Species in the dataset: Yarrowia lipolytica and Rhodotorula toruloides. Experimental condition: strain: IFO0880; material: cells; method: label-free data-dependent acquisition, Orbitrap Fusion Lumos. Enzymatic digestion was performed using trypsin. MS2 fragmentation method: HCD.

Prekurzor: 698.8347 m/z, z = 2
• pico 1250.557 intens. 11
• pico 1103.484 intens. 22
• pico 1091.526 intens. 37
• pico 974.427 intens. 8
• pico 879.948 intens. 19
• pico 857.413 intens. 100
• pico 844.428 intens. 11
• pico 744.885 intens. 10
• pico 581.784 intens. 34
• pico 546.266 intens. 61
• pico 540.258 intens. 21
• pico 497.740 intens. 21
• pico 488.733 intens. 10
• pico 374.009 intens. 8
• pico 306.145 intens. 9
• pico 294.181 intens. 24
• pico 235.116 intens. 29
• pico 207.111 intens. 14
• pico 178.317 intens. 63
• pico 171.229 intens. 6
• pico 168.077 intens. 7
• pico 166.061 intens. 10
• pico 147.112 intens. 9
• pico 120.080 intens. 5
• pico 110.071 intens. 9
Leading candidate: AYAPHPAHEEFK (confidence 99%)
PTMs: none
Formula: C65H89N17O18
Bonds covered: 6 of 11
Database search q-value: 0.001
Order not fixed by the main ion series: A1-Y2, P6-E10
Identified fragments:
m/z 110.071: immonium H
m/z 120.080: immonium F
m/z 147.112: y1
m/z 207.111: a2
m/z 294.181: y2
m/z 306.145: b3
m/z 488.733: y8-H2O++
m/z 497.740: y8++
m/z 540.258: b5
m/z 546.266: y9++
m/z 581.784: y10++
m/z 857.413: y7
m/z 1091.526: y9
m/z 1103.484: b10
m/z 1250.557: b11